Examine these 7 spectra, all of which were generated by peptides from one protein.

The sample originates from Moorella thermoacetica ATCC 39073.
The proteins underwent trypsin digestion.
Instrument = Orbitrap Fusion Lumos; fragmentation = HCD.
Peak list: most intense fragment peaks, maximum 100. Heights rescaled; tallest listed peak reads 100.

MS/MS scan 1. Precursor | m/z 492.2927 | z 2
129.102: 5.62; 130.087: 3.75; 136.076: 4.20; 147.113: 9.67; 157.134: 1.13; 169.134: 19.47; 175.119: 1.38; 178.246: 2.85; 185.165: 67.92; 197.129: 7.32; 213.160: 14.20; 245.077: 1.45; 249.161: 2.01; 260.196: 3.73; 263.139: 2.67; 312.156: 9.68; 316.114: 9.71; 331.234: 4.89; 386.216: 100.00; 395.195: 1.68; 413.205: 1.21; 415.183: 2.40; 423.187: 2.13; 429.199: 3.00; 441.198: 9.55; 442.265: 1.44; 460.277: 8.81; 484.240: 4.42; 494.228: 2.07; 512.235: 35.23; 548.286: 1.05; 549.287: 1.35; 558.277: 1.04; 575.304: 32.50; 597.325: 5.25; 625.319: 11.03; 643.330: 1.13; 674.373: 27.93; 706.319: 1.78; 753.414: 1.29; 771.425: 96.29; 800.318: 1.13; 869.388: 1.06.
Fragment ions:
- y1 +K, 147.113
- y2 +I, 260.196
- y3 +A, 331.234
- y4 +E, 460.277
- y5 +D, 575.304
- y6 +V, 674.373
- y7 +P, 771.425
- y7^2, 386.216
- b2 +VI, 213.160
- y1-H2O, 129.102
- y1-NH3, 130.087
- y4-H2O, 442.265
- y5-NH3, 558.277
- y7-H2O, 753.414
- a2, 185.165
- PV-CO internal, 169.134
- PV internal, 197.129
- DE internal, 245.077
- PVD internal, 312.156
- DEA internal, 316.114
- VDEA internal, 415.183
- DEAI internal, 429.199
- PVDE internal, 441.198
- PVDEA internal, 512.235
- PVDEAI internal, 625.319
Best hit: VIPVDEAIK [99%]

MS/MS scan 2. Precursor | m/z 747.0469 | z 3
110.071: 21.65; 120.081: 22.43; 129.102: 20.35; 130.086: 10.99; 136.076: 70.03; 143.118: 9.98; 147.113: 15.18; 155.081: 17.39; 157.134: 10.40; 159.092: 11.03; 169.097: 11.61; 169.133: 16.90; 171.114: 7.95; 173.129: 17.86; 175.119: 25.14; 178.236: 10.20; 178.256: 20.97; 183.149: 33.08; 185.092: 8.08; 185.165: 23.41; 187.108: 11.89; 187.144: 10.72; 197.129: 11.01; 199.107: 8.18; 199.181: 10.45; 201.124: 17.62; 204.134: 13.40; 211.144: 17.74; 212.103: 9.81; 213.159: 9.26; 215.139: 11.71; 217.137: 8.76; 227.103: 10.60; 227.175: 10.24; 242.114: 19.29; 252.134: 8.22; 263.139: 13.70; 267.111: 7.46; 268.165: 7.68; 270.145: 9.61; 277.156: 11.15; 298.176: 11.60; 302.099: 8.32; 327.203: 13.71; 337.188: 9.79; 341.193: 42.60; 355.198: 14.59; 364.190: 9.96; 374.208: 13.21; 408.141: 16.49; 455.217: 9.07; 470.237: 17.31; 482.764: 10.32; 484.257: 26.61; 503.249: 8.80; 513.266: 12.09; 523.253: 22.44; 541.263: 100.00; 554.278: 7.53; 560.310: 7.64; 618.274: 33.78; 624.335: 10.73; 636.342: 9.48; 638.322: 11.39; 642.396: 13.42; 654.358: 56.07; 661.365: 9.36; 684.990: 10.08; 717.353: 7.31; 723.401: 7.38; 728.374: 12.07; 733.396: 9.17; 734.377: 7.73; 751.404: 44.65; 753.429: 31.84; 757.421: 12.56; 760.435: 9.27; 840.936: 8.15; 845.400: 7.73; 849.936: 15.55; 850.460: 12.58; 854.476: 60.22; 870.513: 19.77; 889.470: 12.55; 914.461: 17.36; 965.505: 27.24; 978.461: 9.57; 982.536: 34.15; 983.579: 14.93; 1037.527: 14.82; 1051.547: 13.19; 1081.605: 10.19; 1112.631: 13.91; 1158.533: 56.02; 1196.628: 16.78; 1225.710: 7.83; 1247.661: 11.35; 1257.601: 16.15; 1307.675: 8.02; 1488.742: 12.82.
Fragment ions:
- y1 +K, 147.113
- y2 +G, 204.134
- y3 +H, 341.193
- y4 +E, 470.237
- y6 +LA, 654.358
- y7 +V, 753.429
- y8 +T, 854.476
- y9 +Q, 982.536
- y10 +V, 1081.605
- y11 +D, 1196.628
- y13 +YE, 1488.742
- y15^2 +PL, 849.936
- b2 +PG, 155.081
- b3 +S, 242.114
- b4 +L, 355.198
- b6 +GE, 541.263
- b7 +P, 638.322
- b8 +L, 751.404
- b9 +Y, 914.461
- b11 +ED, 1158.533
- b12 +V, 1257.601
- y1-H2O, 129.102
- y1-NH3, 130.086
- y2-NH3, 187.108
- y6-H2O, 636.342
- y9-NH3, 965.505
- y9-H2O^2, 482.764
- y12-H2O, 1307.675
- y15-H2O^2, 840.936
- b4-H2O, 337.188
- b6-H2O, 523.253
- b8-H2O, 733.396
- a4, 327.203
- a6, 513.266
- a8, 723.401
- LG-CO internal, 143.118
- LG internal, 171.114
- SL-CO internal, 173.129
- PL-CO internal, 183.149
- VL-CO internal, 185.165
- EP-CO internal, 199.107
- SL internal, 201.124
- PL internal, 211.144
- VL internal, 213.159
- EP internal, 227.103
- EH internal, 267.111
- LY internal, 277.156
- PLY internal, 374.208
- YED internal, 408.141
- EPLY internal, 503.249
- PLYED internal, 618.274
- imm(H), 110.071
- imm(Y), 136.076
Best hit: PGSLGEPLYEDVQTVLAEHGK [99%]

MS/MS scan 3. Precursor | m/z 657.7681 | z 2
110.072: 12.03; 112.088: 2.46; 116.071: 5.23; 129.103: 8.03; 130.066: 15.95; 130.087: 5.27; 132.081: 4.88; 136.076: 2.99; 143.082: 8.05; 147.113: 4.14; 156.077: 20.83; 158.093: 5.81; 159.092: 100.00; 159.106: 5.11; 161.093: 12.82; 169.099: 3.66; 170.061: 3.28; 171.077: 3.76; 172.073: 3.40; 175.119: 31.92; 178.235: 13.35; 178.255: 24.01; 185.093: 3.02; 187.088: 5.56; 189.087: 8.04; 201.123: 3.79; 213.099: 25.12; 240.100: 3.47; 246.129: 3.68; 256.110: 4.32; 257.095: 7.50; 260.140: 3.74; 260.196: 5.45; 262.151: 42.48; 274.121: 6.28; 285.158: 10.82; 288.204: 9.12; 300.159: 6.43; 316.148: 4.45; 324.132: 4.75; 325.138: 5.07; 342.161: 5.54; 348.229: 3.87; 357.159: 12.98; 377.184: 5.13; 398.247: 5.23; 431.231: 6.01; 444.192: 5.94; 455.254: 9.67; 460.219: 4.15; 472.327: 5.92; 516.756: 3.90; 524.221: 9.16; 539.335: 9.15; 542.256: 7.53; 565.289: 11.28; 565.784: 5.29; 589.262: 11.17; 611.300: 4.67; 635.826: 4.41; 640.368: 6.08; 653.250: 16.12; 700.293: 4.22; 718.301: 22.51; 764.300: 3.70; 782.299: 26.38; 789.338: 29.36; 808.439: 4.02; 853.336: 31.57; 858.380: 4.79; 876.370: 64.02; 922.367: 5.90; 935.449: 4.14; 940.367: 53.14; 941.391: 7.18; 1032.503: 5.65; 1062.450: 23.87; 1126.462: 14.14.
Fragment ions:
- y1 +R, 175.119
- y2 +S, 262.151
- y5 +EM[Oxidation]D, 653.250
- y6 +E, 782.299
- y7 +A, 853.336
- y8 +S, 940.367
- b2 +ST, 189.087
- y1-NH3, 158.093
- y5-CH4SO, 589.262
- y6-CH4SO, 718.301
- y7-CH4SO, 789.338
- y8-CH4SO, 876.370
- y8-H2O, 922.367
- y9-CH4SO, 1062.450
- b2-H2O, 171.077
- b3-H2O, 357.159
- b4-H2O, 444.192
- a2, 161.093
- WS-H2O internal, 256.110
- WS internal, 274.121
- imm(R-NH3), 112.088
- imm(W), 159.092
Best hit: STWSAEEM[Oxidation]DSR [99%]

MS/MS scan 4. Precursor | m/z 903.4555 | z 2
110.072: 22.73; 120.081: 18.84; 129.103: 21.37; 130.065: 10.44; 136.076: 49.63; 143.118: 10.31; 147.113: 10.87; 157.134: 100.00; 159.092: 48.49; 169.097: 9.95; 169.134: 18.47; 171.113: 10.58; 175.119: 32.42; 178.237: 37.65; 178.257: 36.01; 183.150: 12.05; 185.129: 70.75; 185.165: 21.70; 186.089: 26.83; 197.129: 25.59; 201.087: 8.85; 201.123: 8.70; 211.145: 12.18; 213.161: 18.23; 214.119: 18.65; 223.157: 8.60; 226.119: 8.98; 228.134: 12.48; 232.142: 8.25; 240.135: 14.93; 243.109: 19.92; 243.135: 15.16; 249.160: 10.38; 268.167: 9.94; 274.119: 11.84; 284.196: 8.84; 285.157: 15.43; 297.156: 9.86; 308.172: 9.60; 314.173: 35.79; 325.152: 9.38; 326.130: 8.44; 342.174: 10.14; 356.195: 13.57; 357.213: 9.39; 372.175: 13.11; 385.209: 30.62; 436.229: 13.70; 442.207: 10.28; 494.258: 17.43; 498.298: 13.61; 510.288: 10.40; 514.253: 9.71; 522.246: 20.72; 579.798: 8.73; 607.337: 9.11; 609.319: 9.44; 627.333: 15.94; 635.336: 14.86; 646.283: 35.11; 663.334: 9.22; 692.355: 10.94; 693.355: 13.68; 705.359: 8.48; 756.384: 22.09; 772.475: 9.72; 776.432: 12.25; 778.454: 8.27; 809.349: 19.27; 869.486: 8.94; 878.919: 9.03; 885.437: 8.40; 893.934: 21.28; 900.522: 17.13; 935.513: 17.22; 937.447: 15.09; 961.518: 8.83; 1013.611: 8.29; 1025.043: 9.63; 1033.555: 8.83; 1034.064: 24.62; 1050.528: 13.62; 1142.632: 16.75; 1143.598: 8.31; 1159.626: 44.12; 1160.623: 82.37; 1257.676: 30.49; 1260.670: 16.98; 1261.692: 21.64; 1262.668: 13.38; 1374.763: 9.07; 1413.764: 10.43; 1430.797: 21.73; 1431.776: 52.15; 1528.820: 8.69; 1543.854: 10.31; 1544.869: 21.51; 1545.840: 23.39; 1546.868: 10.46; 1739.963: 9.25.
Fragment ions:
- y6, 646.283
- y7 +Y, 809.349
- y8 +K, 937.447
- y9 +I, 1050.528
- b2 +AL, 185.129
- b3 +E, 314.173
- b4 +A, 385.209
- b5 +L, 498.298
- b6 +E, 627.333
- b7 +E, 756.384
- b10 +IKY, 1160.623
- b11 +P, 1257.676
- b6-H2O, 609.319
- b10-NH3, 1143.598
- a2, 157.134
- a4, 357.213
- LEE internal, 372.175
- PASW internal, 442.207
- imm(Y), 136.076
- imm(W), 159.092
Best hit: ALEALEEIKYPASWAD [99%]

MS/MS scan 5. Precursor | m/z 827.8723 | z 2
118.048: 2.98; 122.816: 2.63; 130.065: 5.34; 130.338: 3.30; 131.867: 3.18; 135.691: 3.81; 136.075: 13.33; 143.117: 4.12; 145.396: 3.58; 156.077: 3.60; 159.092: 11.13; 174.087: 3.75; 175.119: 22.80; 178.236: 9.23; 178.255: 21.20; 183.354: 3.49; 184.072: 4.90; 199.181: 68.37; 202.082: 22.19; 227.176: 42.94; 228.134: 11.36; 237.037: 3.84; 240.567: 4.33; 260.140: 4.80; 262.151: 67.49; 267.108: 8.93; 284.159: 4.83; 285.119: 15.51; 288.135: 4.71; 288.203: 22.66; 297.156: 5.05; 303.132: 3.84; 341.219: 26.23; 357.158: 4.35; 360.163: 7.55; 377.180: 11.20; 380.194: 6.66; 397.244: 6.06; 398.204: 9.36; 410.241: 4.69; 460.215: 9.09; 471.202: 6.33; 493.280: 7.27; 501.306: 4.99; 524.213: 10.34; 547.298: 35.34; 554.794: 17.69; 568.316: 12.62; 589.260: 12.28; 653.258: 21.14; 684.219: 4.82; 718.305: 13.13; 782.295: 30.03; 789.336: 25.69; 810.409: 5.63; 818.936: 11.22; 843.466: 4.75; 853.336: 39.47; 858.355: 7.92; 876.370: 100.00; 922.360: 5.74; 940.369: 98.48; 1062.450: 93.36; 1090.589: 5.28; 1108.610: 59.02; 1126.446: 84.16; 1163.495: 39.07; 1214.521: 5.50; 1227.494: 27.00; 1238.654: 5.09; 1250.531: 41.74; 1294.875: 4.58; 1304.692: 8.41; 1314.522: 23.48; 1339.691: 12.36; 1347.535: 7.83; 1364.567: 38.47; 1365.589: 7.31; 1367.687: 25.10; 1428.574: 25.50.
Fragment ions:
- y1 +R, 175.119
- y2 +S, 262.151
- y3 +D, 377.180
- y4 +M[Oxidation], 524.213
- y5 +E, 653.258
- y6 +E, 782.295
- y7 +A, 853.336
- y8 +S, 940.369
- y9 +W, 1126.446
- y10 +T, 1227.494
- y11 +S, 1314.522
- y12 +N, 1428.574
- b2 +LL, 227.176
- b3 +N, 341.219
- y4-CH4SO, 460.215
- y5-CH4SO, 589.260
- y6-CH4SO, 718.305
- y7-CH4SO, 789.336
- y8-CH4SO, 876.370
- y8-H2O, 922.360
- y9-CH4SO, 1062.450
- y10-CH4SO, 1163.495
- y11-CH4SO, 1250.531
- y12-CH4SO, 1364.567
- b4-H2O, 410.241
- a2, 199.181
- NS-CO internal, 174.087
- NS-H2O internal, 184.072
- NS internal, 202.082
- LN internal, 228.134
- TW-CO internal, 260.140
- NST-H2O internal, 285.119
- TW internal, 288.135
- NST internal, 303.132
- imm(W), 159.092
Best hit: LLNSTWSAEEM[Oxidation]DSR [99%]

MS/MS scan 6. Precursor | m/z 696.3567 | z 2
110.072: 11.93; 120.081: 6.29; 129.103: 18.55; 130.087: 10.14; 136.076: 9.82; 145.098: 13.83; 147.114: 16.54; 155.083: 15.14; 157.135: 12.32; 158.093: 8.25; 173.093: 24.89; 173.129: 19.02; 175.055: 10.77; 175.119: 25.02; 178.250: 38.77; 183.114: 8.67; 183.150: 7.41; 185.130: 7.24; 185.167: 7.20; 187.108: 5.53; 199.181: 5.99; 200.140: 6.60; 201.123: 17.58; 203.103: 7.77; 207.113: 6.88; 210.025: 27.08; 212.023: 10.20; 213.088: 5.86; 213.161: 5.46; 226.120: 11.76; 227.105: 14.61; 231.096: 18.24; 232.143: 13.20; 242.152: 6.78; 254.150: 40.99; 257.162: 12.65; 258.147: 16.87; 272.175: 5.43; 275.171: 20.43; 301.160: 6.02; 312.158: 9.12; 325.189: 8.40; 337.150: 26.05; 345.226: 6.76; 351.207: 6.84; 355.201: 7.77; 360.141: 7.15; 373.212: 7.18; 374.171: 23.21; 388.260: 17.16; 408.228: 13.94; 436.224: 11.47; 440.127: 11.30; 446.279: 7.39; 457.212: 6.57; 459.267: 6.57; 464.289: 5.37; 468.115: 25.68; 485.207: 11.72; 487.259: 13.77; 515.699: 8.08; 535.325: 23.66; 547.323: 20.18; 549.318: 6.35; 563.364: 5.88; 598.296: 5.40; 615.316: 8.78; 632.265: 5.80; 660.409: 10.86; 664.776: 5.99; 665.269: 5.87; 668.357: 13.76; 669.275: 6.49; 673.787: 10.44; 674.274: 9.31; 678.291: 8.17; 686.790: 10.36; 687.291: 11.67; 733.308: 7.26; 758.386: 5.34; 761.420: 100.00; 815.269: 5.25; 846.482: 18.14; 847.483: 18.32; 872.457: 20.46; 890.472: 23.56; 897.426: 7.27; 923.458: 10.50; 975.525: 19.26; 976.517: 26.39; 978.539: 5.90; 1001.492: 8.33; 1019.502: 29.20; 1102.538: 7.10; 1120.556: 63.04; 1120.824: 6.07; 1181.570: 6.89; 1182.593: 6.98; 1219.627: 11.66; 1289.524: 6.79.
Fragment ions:
- y1 +K, 147.114
- y2 +Q, 275.171
- y3 +I, 388.260
- y4 +F, 535.325
- y6 +PE, 761.420
- y7 +E, 890.472
- y8 +E, 1019.502
- y9 +T, 1120.556
- y10 +V, 1219.627
- b2 +AT, 173.093
- b4 +VT, 373.212
- y1-H2O, 129.103
- y1-NH3, 130.087
- y2-H2O, 257.162
- y2-NH3, 258.147
- y7-H2O, 872.457
- y8-H2O, 1001.492
- y9-H2O, 1102.538
- b2-H2O, 155.083
- b3-H2O, 254.150
- b4-H2O, 355.201
- a2, 145.098
- TEE internal, 360.141
- PEF internal, 374.171
- PEFI internal, 487.259
- PEFIQ internal, 615.316
- imm(F), 120.081
Best hit: ATVTEEPEFIQK [99%]

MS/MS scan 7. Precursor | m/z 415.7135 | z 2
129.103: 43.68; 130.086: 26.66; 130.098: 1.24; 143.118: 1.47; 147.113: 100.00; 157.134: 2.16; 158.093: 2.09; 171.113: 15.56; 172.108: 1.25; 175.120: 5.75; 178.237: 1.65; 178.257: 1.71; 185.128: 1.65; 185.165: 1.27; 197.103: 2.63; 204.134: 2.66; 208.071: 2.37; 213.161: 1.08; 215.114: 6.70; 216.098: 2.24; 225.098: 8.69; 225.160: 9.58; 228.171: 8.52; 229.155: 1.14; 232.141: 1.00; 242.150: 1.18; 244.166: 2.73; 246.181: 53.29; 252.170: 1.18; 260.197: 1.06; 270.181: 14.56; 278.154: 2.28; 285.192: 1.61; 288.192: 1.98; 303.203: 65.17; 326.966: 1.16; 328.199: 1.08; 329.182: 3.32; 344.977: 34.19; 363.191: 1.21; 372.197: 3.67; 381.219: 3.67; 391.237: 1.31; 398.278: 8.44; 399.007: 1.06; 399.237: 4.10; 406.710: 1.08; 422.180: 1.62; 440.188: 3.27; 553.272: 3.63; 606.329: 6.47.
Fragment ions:
- y1 +K, 147.113
- y2 +M, 278.154
- y3 +L, 391.237
- y5 +SQ, 606.329
- y6^2 +H, 372.197
- b2 +SH, 225.098
- b4 +SQ, 440.188
- b5 +L, 553.272
- y1-H2O, 129.103
- y1-NH3, 130.086
- y6-H2O^2, 363.191
- b4-H2O, 422.180
- a2, 197.103
- precursor-H2O^2, 406.710
- SQL internal, 329.182
Best hit: SHSQLMK [95%]

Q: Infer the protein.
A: Pyruvate:ferredoxin oxidoreductase (Moth_0064, Q2RMD6).

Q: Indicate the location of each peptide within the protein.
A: PGSLGEPLYEDVQTVLAEHGK (331-351), LLNSTWSAEEMDSR (508-521), STWSAEEMDSR (511-521), VIPVDEAIK (569-577), ALEALEEIKYPASWAD (605-620), ATVTEEPEFIQK (627-638), SHSQLMK (1049-1055).

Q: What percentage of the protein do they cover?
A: Sequence coverage: 79/1171 residues, 7%.